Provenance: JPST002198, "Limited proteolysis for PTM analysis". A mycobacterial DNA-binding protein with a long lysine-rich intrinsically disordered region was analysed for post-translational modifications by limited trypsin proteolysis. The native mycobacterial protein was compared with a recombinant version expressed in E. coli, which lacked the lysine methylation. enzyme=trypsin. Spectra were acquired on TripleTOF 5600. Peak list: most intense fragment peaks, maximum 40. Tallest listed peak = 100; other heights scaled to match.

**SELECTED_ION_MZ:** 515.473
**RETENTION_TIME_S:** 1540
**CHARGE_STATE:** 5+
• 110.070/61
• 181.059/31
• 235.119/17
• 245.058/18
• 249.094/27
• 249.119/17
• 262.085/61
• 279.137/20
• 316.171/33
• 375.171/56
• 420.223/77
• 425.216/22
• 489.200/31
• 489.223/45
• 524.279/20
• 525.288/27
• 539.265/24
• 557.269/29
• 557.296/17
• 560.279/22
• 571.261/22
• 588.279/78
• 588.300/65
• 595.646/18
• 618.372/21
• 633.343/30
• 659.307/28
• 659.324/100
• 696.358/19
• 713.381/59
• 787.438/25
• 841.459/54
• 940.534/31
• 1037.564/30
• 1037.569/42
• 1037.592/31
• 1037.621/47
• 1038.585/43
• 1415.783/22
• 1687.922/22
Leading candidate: NM[Oxidation]INVALNNGTLQHPVKGVHTGSR [0.99]
Mods: oxidation on M2
Chemical formula: C108H181N37O34S
Explained intensity: 59%
Backbone bonds with an ion: 13 of 23
Protein match: Small ribosomal subunit protein uS5 (rpsE, P0A7W3)
Protein positions: 70-93
Protein's organism: Escherichia coli
Stretches of unproven order: N1-M2, N4-V5, L7-N8, G10-T11, L12-H14, G18-V19, T21-R24
Peak identities:
  420.22 y4
  557.27 y5
  713.38 y7
  841.46 y8
  940.53 y9
  1037.59 y10
  1415.78 y13
  787.44 y15++
  525.29 y15+++
  1687.92 y16
  262.09 b2
  375.17 b3
  588.28 b5
  659.32 b6
  539.27 y5-H2O
  245.06 b2-NH3
  425.22 b4-CH4SO
  571.26 b5-NH3
  235.12 internal HP
  618.37 internal PVKGVH
  110.07 imm H